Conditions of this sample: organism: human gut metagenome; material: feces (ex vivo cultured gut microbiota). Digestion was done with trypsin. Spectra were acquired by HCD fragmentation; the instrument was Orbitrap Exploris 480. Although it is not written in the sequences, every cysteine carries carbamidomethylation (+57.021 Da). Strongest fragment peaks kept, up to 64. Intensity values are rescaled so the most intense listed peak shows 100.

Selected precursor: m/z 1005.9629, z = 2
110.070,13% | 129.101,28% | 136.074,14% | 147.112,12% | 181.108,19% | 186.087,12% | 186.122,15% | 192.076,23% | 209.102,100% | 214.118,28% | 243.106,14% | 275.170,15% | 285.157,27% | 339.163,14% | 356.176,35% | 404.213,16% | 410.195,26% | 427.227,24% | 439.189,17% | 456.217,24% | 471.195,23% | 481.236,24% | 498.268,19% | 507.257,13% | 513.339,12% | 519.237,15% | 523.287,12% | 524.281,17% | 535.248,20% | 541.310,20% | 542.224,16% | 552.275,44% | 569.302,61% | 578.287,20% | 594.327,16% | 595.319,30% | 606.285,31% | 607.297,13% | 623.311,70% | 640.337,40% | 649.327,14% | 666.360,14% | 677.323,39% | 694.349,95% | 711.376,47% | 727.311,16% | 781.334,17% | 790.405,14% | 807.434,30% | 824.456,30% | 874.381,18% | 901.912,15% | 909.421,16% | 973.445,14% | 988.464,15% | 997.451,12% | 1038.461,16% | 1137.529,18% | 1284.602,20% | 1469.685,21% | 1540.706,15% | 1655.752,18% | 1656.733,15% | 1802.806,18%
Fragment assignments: 147.112 y(1) +K, 275.170 y(3) +GA, 404.213 y(4) +E, 519.237 y(5) +D, 781.334 y(7) +FD, 909.421 y(8) +K, 1038.461 y(9) +E, 1137.529 y(10) +V, 1284.602 y(11) +F, 1469.685 y(13) +GQ, 1540.706 y(14) +A, 1655.752 y(15) +D, 1802.806 y(16) +F, 901.912 y(16)(2+), 209.102 b(2) +AH, 356.176 b(3) +F, 471.195 b(4) +D, 542.224 b(5) +A, 727.311 b(7) +GQ, 874.381 b(8) +F, 973.445 b(9) +V, 129.101 y(1)-H2O, 181.108 a(2), 997.451 p-NH3(2+), 110.070 H immonium
Possible sequences:
  AHFDAGQFVEKFDDEGAK - 99%
PTMs: none
Formula: C90H127N23O30
Calculated monoisotopic mass: 2009.9119 Da
Precursor mass error: -0.3 ppm
Explained intensity: 34%
Bond coverage: 13 of 17
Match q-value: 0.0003
Order not fixed by the main ion series: A1-H2, G6-Q7, F12-D13, G16-A17